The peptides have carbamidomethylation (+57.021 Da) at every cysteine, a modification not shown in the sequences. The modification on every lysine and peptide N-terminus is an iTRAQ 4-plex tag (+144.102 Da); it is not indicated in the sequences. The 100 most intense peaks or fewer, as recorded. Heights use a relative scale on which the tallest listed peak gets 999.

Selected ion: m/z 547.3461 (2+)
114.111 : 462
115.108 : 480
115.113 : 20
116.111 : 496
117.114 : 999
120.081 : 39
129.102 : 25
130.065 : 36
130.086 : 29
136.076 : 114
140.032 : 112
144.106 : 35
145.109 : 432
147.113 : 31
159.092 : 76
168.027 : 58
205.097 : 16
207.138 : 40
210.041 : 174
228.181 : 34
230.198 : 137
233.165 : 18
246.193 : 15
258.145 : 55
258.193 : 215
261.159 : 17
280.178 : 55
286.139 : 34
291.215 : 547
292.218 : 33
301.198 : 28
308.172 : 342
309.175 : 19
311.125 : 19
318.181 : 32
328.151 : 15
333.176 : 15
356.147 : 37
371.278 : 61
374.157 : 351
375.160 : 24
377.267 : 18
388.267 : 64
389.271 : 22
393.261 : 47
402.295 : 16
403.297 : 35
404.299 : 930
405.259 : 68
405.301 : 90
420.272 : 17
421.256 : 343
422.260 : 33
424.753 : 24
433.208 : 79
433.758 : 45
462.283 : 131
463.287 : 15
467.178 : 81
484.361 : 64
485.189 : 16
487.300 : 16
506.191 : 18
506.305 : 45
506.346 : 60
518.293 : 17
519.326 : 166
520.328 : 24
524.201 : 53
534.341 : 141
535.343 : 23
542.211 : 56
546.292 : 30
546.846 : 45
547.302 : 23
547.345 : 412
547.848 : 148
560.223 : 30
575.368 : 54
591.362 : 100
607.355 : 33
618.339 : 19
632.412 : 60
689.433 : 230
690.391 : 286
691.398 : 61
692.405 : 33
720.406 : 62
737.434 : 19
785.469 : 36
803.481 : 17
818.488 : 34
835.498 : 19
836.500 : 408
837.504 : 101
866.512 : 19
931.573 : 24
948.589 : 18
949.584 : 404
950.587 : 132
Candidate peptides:
1. LFGLDIK	98%
PTMs: only the fixed ones; Molecular formula: C47[13C]6H88N10[15N]2O12; Calculated monoisotopic mass: 1092.6787 Da; Precursor error: -0.9 ppm; Backbone bonds with an ion: 6 of 6; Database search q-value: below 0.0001; Residues whose order the peaks leave open: none
Explained peaks: tag reporter at 114.111 | tag reporter at 115.108 | tag reporter at 115.113 | tag reporter at 116.111 | tag reporter at 117.114 | imm. F at 120.081 | cleaved tag at 145.109 | internal-FG at 205.097 | a1 at 230.198 | b1 at 258.193 | internal-GLD at 286.139 | y1 at 291.215 | y1 M+1 at 292.218 | internal-FGL at 318.181 | a2 at 377.267 | y2 at 404.299 | b2 at 405.259 | y2 M+1 at 405.301 | internal-FGLD at 433.208 | b3 at 462.283 | b3 M+1 at 463.287 | y3 at 519.326 | y3 M+1 at 520.328 | p++ at 547.345 | p++ M+1 at 547.848 | b4 at 575.368 | y4 at 632.412 | y5 at 689.433 | b5 at 690.391 | b5 M+1 at 691.398 | b5 M+2 at 692.405 | b6-H2O at 785.469 | b6 at 803.481 | y6-H2O at 818.488 | y6 at 836.500 | y6 M+1 at 837.504

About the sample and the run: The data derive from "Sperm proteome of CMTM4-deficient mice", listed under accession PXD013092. The sample analysed here came from Mus musculus. Sample conditions: material: sperm; itraq mix: Cmtm4 knockout and wild type. Digestion of the proteins employed trypsin. The instrument in this experiment was Q Exactive.